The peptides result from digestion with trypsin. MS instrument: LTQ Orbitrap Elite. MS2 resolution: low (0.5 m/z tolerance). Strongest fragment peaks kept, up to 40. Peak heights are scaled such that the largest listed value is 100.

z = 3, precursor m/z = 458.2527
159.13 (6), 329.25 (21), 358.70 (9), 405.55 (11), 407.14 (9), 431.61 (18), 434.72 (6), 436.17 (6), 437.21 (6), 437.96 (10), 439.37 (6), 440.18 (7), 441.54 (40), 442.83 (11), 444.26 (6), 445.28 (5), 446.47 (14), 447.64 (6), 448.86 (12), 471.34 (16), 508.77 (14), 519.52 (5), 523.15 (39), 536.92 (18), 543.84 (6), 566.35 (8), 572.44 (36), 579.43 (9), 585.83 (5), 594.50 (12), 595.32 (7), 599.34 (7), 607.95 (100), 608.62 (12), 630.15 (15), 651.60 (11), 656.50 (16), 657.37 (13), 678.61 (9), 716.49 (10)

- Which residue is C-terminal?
  Lysine, written K.

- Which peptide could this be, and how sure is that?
  ASAAAKSEPVSVQK
Match probability: 99%

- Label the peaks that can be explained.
  536.92 (y10(2+)); 572.44 (y11(2+)); 607.95 (y12(2+)); 651.60 (y13(2+)); 434.72 (y13(3+)); 159.13 (b2); 716.49 (b8); 358.70 (b8(2+)); 407.14 (b9(2+)); 444.26 (y4-17)

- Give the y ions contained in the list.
  y10, y11, y12 and y13.

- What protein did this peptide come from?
  PDZ and LIM domain protein 5 (Pdlim5, Q8CI51), residues 84 to 97.

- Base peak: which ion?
  m/z 607.95: y12(2+), the last 12 residues (AAAKSEPVSVQK), charge 2+.